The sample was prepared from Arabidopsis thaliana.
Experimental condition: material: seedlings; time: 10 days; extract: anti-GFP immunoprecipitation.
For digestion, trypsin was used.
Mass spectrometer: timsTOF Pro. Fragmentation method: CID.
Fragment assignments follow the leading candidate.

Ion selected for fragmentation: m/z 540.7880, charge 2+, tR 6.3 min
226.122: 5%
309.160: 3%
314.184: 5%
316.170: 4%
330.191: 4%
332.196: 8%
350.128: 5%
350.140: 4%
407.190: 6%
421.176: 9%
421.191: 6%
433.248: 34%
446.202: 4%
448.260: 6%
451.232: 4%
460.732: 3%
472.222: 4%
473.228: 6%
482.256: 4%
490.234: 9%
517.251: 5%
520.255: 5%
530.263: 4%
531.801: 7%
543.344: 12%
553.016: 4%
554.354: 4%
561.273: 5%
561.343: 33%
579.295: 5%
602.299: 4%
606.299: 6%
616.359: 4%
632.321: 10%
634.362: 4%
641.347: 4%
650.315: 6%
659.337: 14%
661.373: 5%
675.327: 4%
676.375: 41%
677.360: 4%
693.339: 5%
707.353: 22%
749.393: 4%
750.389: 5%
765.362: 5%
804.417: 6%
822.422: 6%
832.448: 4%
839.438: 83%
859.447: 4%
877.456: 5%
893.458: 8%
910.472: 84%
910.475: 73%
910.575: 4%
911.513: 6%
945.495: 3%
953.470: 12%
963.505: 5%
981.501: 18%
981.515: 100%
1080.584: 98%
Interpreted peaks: {"y3-H2O": 314.184, "y3": 332.196, "AYD internal": 350.140, "AAYD internal": 421.176, "y4": 433.248, "y9-H2O++": 482.256, "b5": 520.255, "y5": 561.343, "y6-NH3": 659.337, "y6": 676.375, "b7": 749.393, "y7-NH3": 822.422, "y7": 839.438, "b8-H2O": 859.447, "b8": 877.456, "y8-NH3": 893.458, "y8": 910.472, "y9-H2O": 963.505, "y9": 981.501, "parent": 1080.584}
Best hit: VAAYDKTQGK
Match confidence: secure, 99%
Modifications: none; Elemental formula: C47H77N13O16; Precursor mass error: +0.3 ppm; Share of listed intensity explained: 53%; Cleavages seen: 8 of 9; Residues whose order the peaks leave open: G9-K10